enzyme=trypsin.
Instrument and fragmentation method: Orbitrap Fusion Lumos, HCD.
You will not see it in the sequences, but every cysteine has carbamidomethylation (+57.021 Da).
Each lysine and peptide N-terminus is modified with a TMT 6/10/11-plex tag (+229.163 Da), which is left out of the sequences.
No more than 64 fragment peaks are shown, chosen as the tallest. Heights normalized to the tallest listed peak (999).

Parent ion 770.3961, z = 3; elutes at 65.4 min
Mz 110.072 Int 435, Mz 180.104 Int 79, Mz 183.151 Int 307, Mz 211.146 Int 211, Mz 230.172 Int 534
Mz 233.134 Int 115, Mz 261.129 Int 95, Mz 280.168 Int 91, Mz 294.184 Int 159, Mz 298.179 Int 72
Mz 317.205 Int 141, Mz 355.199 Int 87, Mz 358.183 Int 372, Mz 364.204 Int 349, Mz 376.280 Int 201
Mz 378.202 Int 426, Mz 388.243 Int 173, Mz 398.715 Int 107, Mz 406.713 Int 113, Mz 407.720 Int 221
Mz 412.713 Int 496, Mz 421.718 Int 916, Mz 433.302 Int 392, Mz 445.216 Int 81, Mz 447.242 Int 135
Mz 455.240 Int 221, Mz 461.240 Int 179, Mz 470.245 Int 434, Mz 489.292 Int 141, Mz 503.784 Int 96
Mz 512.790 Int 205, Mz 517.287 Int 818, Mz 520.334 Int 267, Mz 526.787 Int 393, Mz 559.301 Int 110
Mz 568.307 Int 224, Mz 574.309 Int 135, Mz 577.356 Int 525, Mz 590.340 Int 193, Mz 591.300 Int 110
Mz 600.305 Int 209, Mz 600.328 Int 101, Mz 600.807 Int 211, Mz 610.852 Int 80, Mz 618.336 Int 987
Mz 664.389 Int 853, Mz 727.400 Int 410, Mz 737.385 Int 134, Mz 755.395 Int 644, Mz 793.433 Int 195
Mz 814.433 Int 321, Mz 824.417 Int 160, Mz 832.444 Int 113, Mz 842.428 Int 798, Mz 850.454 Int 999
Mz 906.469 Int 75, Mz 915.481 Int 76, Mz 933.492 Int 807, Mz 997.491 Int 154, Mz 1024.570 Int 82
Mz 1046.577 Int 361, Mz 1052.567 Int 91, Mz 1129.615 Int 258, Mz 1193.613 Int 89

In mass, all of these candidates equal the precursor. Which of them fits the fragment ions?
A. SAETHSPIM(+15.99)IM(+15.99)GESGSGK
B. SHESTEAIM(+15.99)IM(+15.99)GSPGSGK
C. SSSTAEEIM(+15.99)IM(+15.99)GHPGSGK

Select A (SAETHSPIM(+15.99)IM(+15.99)GESGSGK). Matched b and y ions per candidate: 20 for A, 5 for B and 5 for C.

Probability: 0.99
Assignments:
* 110.072 = immonium H
* 183.151 = int(PI-CO)
* 211.146 = int(PI)
* 230.172 = tag ion
* 233.134 = int(IM(+15.99)-CO)
* 261.129 = int(IM(+15.99))
* 280.168 = int(SPI-H2O)
* 298.179 = int(SPI)
* 317.205 = b1
* 358.183 = int(PIM(+15.99))
* 376.280 = y1
* 378.202 = b5²⁺
* 388.243 = b2
* 412.713 = b6-H2O²⁺
* 421.718 = b6²⁺
* 433.302 = y2
* 445.216 = int(SPIM(+15.99))
* 461.240 = b7-H2O²⁺
* 470.245 = b7²⁺
* 489.292 = a3
* 517.287 = b3
* 520.334 = y3
* 526.787 = b8²⁺
* 577.356 = y4
* 590.340 = a4
* 591.300 = b9-H2O²⁺
* 600.305 = b9²⁺
* 600.328 = b4-H2O
* 600.807 = b9²⁺+i
* 618.336 = b4
* 664.389 = y5
* 727.400 = a5
* 737.385 = b5-H2O
* 755.395 = b5
* 793.433 = y6
* 814.433 = a6
* 824.417 = b6-H2O
* 832.444 = y7-H2O
* 842.428 = b6
* 850.454 = y7
* 933.492 = y8-CH4SO
* 997.491 = y8
* 1024.570 = a8
* 1046.577 = y9-CH4SO
* 1052.567 = b8
* 1193.613 = y10-CH4SO